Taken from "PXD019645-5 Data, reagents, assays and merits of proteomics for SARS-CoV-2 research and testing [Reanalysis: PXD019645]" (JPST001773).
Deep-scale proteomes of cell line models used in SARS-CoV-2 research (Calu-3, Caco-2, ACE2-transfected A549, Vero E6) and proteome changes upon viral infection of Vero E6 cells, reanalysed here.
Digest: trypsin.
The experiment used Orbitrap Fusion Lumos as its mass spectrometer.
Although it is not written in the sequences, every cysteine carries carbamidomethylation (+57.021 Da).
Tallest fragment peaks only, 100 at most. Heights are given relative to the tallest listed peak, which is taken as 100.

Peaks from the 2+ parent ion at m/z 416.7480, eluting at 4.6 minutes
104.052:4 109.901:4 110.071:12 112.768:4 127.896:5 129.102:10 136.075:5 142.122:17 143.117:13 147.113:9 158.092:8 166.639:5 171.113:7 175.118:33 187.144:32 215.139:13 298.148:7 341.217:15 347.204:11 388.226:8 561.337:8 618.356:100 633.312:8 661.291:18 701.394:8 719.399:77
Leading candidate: ITGTITAR, probability 0.98
Modifications: none
Molecular formula: C35H65N11O12
Calculated mass: 831.4814 Da
Cleavages seen: 5 of 7
Observed mass: 831.481 Da
Residues whose order the peaks leave open: T4-I5, T6-A7
Fragment ions: 618.356 y6; 719.399 y7; 175.118 y1; 187.144 a2; 215.139 b2; 347.204 y3; 561.337 y5; 158.092 y1-NH3; 701.394 y7-H2O